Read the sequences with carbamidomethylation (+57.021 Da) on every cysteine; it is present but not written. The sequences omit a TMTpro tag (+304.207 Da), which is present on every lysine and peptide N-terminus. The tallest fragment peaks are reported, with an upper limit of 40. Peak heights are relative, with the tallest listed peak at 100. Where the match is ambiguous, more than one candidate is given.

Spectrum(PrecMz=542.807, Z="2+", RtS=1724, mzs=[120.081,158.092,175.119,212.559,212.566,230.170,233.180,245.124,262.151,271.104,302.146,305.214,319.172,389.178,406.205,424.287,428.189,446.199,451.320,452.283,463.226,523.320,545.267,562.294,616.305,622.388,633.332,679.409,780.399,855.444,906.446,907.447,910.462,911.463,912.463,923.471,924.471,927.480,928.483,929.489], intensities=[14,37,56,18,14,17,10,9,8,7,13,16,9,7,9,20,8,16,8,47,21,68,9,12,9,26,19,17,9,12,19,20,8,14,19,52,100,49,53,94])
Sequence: FAVGSGSR
Certainty: firm
Chemical formula: C41[13C]7H78N12[15N]2O14 | Explained intensity: 45% | Bonds covered: 7 of 7 | Neutral mass: 1083.599 Da
Fragment matches:
  120.08 Imm-F
  158.09 y1-NH3
  175.12 y1
  245.12 y2-NH3
  262.15 y2
  302.15 y3-NH3
  305.21 tag ion
  319.17 y3
  389.18 y4-NH3
  406.21 y4
  424.29 a1
  446.20 y5-NH3
  452.28 b1
  463.23 y5
  523.32 b2
  545.27 y6-NH3
  562.29 y6
  616.31 y7-NH3
  622.39 b3
  633.33 y7
  679.41 b4

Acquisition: Source species: Mus musculus. Cells were lysed, digested, desalted and labelled with TMT16, then pooled. The pool was separated by high-pH HPLC into 40 fractions concatenated to 20. Phosphopeptides were enriched with TiO2 and analysed on a Q Exactive HF. Peptides were produced with trypsin as the protease. Instrument used: Q Exactive HF. Fragmentation used: HCD.